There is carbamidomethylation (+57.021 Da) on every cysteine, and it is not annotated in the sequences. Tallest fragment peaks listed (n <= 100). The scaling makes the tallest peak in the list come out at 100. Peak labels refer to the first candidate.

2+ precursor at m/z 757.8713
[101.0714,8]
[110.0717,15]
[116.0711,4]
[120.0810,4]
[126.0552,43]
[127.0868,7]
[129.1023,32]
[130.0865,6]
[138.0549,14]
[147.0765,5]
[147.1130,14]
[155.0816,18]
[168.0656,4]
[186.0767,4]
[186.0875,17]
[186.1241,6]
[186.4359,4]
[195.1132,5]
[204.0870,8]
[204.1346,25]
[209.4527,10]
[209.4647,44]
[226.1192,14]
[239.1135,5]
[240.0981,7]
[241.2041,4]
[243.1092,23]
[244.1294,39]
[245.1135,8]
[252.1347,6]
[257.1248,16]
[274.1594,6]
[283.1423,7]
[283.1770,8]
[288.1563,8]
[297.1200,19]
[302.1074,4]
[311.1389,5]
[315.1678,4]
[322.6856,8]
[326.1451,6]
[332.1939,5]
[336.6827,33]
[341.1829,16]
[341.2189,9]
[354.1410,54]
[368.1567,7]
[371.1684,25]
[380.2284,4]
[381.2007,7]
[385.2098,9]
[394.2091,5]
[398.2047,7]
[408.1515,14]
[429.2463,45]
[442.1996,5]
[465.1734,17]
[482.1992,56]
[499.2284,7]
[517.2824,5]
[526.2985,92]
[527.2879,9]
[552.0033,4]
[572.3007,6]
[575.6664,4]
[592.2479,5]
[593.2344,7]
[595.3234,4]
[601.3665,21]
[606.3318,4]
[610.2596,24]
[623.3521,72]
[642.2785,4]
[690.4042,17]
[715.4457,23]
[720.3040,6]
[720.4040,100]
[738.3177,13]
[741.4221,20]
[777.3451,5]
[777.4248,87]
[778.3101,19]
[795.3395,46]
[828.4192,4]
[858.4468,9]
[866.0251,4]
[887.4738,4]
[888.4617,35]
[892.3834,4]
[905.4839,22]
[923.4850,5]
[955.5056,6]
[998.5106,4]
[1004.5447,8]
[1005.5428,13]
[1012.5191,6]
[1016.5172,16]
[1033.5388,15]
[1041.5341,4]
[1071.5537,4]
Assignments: y7 at 720.4040; y5 at 526.2985; y8 at 777.4248; y6 at 623.3521; b5 at 482.1992; b4 at 354.1410; b8 at 795.3395; y4 at 429.2463; y9-NH3 at 888.4617; y1-H2O at 129.1023; y2 at 204.1346; GGQQ internal at 371.1684; b6 at 610.2596; GGQ internal at 243.1092; y9 at 905.4839; b8-NH3 at 778.3101; GP internal at 155.0816; GQ internal at 186.0875; b5-NH3 at 465.1734; y10-NH3 at 1016.5172; QQ internal at 257.1248; y10 at 1033.5388; PQ internal at 226.1192; y1 at 147.1130; b7 at 738.3177; immonium Q at 101.0714; b6-NH3 at 593.2344; QGP internal at 283.1423; GP-CO internal at 127.0868; GPP internal at 252.1347; a4 at 326.1451; b7-H2O at 720.3040; y2-H2O at 186.1241; y1-NH3 at 130.0865; b6-H2O at 592.2479; y3 at 332.1939; PP internal at 195.1132; b9 at 892.3834; y3-NH3 at 315.1678
Ranking:
#1 (-17.03)-QGGQQQQGPPPPQGK (98%)
Modified residues: cyclisation to pyroglutamate on the N-terminus; Monoisotopic mass: 1513.7274 Da; Mass error: +0.5 ppm; Bonds covered: 11 of 14; Organism: Homo sapiens; Residues whose order the peaks leave open: Q1-Q4

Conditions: The sample was sourced from Homo sapiens. Sample details: material: stimulated saliva; extract: LysC and trypsin digest; method: nano-LC C18 reversed phase, Q Exactive HF, top12 DDA HCD. Peptide fragmentation: HCD.